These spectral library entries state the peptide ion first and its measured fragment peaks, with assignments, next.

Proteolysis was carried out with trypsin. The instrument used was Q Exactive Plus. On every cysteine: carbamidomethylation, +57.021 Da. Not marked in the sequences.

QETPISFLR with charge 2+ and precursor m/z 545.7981
84.045 (int. 16) imm. E-H2O
84.081 (int. 15)
86.097 (int. 89) imm. L/I
87.056 (int. 13)
101.071 (int. 14) a(1)
104.053 (int. 39)
110.071 (int. 9)
120.081 (int. 65) imm. F
129.102 (int. 28)
130.086 (int. 9)
136.076 (int. 9)
143.118 (int. 9)
147.113 (int. 17)
171.149 (int. 85)
173.128 (int. 13)
175.119 (int. 23) y(1)
183.149 (int. 37) internal PI-CO
185.165 (int. 19)
199.144 (int. 29)
199.180 (int. 14)
203.102 (int. 27)
211.144 (int. 19) internal PI
212.103 (int. 20)
213.087 (int. 12)
213.160 (int. 14)
227.175 (int. 9)
230.113 (int. 20) a(2)
240.097 (int. 30) b(2)-H2O
241.081 (int. 15) b(2)-NH3
247.074 (int. 17)
256.165 (int. 12)
258.108 (int. 17) b(2)
261.156 (int. 13)
300.171 (int. 9)
341.144 (int. 21) b(3)-H2O
342.127 (int. 12) b(3)-NH3
359.156 (int. 13) b(3)
361.116 (int. 27)
366.723 (int. 36) y(6)²⁺
408.224 (int. 12)
432.251 (int. 11)
435.274 (int. 10) y(3)
522.304 (int. 56) y(4)
527.787 (int. 20)
528.287 (int. 22)
536.792 (int. 82) precursor-H2O²⁺
595.342 (int. 10)
618.360 (int. 64) y(5)-NH3
635.387 (int. 22) y(5)
646.348 (int. 10)
647.354 (int. 15)
658.390 (int. 13)
723.402 (int. 20)
732.440 (int. 100) y(6)
776.408 (int. 9)
780.406 (int. 10)
789.456 (int. 10)
816.472 (int. 15)
833.487 (int. 40) y(7)
845.485 (int. 12)
864.471 (int. 9)
879.477 (int. 9)
893.507 (int. 70)
960.516 (int. 12)
ID confidence: 99%